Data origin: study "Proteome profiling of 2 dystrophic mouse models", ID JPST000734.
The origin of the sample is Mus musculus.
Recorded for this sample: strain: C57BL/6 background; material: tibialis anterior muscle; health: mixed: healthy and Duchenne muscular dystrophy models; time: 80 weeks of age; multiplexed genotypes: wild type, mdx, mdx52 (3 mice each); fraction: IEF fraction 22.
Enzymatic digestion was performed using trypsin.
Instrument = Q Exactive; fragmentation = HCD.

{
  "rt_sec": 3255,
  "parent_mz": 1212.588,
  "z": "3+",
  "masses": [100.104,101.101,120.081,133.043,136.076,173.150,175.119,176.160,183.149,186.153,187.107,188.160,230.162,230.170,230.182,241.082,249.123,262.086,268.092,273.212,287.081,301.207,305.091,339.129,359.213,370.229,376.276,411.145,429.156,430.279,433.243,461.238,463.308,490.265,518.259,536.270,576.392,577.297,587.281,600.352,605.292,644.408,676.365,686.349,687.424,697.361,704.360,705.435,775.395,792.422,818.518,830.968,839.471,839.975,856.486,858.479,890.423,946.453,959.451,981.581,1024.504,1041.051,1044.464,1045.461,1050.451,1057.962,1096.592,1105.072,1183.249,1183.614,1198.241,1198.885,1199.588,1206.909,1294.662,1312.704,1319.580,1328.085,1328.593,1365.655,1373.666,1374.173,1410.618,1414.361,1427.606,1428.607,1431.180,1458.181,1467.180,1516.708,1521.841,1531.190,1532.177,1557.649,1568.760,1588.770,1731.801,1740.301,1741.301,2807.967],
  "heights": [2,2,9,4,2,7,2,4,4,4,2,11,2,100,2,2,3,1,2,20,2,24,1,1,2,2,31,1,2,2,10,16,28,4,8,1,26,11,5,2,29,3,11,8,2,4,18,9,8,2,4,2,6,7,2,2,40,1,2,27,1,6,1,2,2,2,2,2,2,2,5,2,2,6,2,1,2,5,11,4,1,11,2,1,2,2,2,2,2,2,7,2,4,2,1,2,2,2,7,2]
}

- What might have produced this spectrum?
  (tmt)-AC(cam)GSVADC(cam)TFEELC(cam)ERPLGASDYLELSK(tmt)
Match confidence: 0.99
Other contenders: -

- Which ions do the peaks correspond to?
  120.081 [Imm-F], 133.043 [Imm-C(cam)], 136.076 [Imm-Y], 187.107 [int(SV)], 230.170 [cleaved tag], 249.123 [int(TF)], 262.086 [int(C(cam)T)], 273.212 [a1], 287.081 [int(C(cam)GS-18)], 301.207 [b1], 305.091 [int(C(cam)GS)], 376.276 [y1], 433.243 [a2], 461.238 [b2], 463.308 [y2], 490.265 [a3], 518.259 [b3], 576.392 [y3], 577.297 [a4], 587.281 [b4-18], 605.292 [b4], 676.365 [a5], 686.349 [b5-18], 687.424 [y4-18], 704.360 [b5], 705.435 [y4], 775.395 [b6], 818.518 [y5], 839.471 [y13^2], 839.975 [y13^2 isotope], 890.423 [b7], 981.581 [y6], 1050.451 [b8], 1057.962 [b16^2], 1105.072 [y17^2], 1206.909 [parent-17^3], 1294.662 [y10-17], 1319.580 [b22-17^2], 1328.085 [b22^2], 1328.593 [b22^2 isotope], 1373.666 [y21^2], 1427.606 [b11], 1428.607 [b11 isotope], 1431.180 [y22^2], 1458.181 [y23-17^2], 1521.841 [y12]

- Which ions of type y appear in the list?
  y1, y2, y3, y4, y5, y6, y12, y13, y17, y21 and y22.

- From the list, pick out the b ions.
  b1, b2, b3, b4, b5, b6, b7, b8, b11, b16 and b22.